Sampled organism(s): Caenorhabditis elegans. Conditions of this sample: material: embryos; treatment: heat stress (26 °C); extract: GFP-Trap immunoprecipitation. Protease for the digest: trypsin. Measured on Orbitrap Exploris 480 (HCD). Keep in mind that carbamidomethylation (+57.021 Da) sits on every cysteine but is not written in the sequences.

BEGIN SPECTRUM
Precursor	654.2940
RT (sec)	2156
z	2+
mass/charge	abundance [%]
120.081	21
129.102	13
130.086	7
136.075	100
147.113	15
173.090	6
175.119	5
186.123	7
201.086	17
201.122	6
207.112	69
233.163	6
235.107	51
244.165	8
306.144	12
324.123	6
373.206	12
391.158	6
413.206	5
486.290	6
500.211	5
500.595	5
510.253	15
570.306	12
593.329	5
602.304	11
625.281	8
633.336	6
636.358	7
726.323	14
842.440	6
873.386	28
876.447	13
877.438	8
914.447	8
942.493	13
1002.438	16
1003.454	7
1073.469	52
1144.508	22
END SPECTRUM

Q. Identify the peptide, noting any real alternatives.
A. YAAEFTDSFEK
Certainty: 99%

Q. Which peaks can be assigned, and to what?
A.
120.08,imm. F
129.10,y1-H2O
130.09,y1-NH3
136.08,imm. Y
147.11,y1
173.09,int(AE-CO)
201.09,int(AE)
207.11,a2
235.11,b2
306.14,b3
510.25,y4
625.28,y5
726.32,y6
873.39,y7
1002.44,y8
1073.47,y9
1144.51,y10

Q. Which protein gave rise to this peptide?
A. COP9 signalosome complex subunit 6 (csn-6, Q95PZ0), residues 258 to 268.

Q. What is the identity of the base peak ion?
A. It is imm. Y at m/z 136.075: the immonium ion of tyrosine.

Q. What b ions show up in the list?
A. b2 and b3.